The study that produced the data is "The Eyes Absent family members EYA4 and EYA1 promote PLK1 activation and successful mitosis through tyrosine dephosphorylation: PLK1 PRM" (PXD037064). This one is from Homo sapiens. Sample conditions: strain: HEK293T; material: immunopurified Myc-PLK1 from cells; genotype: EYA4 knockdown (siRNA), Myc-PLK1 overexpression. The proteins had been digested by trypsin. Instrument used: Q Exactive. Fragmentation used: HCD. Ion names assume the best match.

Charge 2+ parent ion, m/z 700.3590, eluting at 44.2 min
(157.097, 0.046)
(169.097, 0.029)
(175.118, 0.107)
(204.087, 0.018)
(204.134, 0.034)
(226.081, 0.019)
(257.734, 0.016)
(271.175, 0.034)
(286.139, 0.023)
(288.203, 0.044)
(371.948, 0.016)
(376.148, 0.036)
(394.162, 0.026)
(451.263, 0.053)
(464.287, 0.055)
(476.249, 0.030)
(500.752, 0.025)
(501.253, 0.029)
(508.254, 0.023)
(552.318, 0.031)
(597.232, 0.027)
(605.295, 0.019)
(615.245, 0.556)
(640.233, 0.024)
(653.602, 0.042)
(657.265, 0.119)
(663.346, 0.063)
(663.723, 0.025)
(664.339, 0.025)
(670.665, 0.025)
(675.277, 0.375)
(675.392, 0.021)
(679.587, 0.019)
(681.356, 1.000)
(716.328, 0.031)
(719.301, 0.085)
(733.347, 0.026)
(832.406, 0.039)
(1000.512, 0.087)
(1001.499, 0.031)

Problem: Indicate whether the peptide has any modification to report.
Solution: Yes. To report: carbamidomethylation on C4.

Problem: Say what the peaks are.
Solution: {"y1": 175.118, "y2-NH3": 271.175, "y2": 288.203, "int(ETY-H2O)": 376.148, "int(ETY)": 394.162, "y3": 451.263, "y4": 552.318, "y5-H2O": 663.346, "y5-NH3": 664.339, "y5": 681.356}

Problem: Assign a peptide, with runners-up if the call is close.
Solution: ETSC(+57.02)LKETYLR
Chance of being right: 0.95
Also possible: n/a

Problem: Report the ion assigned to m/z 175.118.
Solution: The signal at m/z 175.118 corresponds to y1, namely the last residue (R), charge 1+.

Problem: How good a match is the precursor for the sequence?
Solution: Expected m/z 700.3479; deviation +15.8 ppm.

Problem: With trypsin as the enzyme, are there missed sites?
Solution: 1; cleavage was missed after K6.

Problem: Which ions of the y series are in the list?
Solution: y1, y2, y3, y4 and y5.